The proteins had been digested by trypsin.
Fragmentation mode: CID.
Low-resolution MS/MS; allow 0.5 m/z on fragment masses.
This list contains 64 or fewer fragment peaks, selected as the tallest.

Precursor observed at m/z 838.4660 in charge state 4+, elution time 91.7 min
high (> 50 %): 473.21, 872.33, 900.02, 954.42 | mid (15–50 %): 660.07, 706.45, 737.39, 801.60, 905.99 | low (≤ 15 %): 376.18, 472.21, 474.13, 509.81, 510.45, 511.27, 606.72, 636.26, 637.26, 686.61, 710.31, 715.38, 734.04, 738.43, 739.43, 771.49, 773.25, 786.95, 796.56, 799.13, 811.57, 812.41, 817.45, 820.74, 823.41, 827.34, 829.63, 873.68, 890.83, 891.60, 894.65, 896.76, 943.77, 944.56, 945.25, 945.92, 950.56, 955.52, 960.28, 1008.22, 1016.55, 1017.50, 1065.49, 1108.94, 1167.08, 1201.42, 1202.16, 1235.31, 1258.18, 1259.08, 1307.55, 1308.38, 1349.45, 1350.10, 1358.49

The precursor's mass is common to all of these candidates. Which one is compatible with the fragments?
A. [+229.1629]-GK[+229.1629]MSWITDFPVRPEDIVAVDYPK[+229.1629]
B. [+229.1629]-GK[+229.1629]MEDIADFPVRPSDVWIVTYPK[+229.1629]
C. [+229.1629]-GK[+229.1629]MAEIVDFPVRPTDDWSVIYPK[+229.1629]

Best fit: B
Tally of matched b and y ions: 8 for A, 23 for B and 7 for C.

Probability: 99%
Assigned peaks: 376.18 -> y1 | 473.21 -> y2 | 636.26 -> y3 | 737.39 -> y4 | 1017.50 -> y15(2+) | 510.45 -> b5(2+) | 660.07 -> b8(2+) | 706.45 -> b15(3+) | 801.60 -> b17(3+) | 1258.18 -> b18(2+) | 1307.55 -> b19(2+) | 872.33 -> b19(3+) | 905.99 -> b20(3+) | 960.28 -> b21(3+) | 1065.49 -> y16-H2O(2+) | 954.42 -> b21-H2O(3+) or b21-NH3(3+) | 474.13 -> y2 isotope | 637.26 -> y3 isotope | 738.43 -> y4 isotope